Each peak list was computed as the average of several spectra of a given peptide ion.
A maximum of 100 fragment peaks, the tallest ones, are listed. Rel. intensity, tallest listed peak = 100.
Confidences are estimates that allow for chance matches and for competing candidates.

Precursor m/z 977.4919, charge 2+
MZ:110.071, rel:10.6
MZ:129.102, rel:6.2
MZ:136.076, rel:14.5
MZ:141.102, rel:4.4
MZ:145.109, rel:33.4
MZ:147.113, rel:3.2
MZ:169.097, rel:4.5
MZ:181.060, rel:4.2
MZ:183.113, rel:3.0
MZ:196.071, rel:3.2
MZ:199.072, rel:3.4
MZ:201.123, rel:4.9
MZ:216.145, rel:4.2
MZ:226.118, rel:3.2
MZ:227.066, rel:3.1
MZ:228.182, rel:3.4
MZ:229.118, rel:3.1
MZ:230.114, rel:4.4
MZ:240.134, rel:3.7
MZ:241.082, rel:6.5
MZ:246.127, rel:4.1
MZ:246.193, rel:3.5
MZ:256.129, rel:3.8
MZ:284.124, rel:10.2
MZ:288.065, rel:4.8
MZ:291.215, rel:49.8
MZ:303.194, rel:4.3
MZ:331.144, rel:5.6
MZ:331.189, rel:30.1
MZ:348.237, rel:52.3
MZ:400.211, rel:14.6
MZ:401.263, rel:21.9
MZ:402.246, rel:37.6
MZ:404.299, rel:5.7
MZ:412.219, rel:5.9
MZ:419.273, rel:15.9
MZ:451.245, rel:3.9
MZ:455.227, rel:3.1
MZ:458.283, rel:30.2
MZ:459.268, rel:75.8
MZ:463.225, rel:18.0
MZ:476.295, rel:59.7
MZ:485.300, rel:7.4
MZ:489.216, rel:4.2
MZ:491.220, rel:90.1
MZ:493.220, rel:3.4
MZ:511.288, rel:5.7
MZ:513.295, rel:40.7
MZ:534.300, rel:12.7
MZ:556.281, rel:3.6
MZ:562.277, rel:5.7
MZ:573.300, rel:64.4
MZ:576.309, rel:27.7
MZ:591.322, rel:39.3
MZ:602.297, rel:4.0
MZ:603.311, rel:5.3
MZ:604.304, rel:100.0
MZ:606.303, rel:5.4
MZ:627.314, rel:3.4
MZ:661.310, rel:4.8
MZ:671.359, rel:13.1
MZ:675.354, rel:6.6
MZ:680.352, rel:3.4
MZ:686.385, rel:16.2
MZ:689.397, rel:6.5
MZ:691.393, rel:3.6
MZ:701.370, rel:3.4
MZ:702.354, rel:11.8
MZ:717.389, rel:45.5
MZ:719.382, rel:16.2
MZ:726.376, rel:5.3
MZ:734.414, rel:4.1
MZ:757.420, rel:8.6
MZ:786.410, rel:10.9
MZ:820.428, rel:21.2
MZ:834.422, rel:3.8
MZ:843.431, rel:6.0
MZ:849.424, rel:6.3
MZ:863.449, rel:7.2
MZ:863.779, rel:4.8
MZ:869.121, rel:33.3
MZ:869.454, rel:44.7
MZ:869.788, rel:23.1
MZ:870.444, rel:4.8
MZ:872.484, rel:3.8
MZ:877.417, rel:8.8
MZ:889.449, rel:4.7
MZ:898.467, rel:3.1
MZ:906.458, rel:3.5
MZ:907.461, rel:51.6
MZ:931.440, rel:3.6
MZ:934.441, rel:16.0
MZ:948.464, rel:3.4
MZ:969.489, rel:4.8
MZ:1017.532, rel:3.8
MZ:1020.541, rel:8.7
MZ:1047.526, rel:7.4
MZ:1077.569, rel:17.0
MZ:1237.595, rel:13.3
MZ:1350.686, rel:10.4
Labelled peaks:
b3 604.304
b2 491.220
y3-NH3 459.268
y3 476.295
y2 348.237
y7 907.461
y1 291.215
b4 717.389
y4 591.322
whole tag 145.109
y3-H2O 458.283
b1 331.189
a3 576.309
y6 820.428
a2 463.225
y9 1077.569
y5 719.382
b6 934.441
y10 1237.595
y5-NH3 702.354
y11 1350.686
b5 877.417
y8 1020.541
b7 1047.526
a4 689.397
a5 849.424
int(LC[Carbamidomethyl]G) 331.144
int(IS) 201.123
y7-H2O 889.449
int(TQ) 230.114
a1 303.194
a6 906.458
y5-H2O 701.370
int(IS-H2O) 183.113
Best match: [iTRAQ4plex]-WC[Carbamidomethyl]ILC[Carbamidomethyl]GISTQDQGK[iTRAQ4plex] - near certain, 99%
PTMs: an iTRAQ 4-plex tag on the N-terminus, carbamidomethylation on C2, carbamidomethylation on C5 and an iTRAQ 4-plex tag on K14
Chemical formula: C78[13C]6H136N22[15N]2O25S2
Calculated mass: 1952.9692 Da

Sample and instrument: Organism(s): Plasmodium falciparum. The technique used to fragment the peptides was HCD.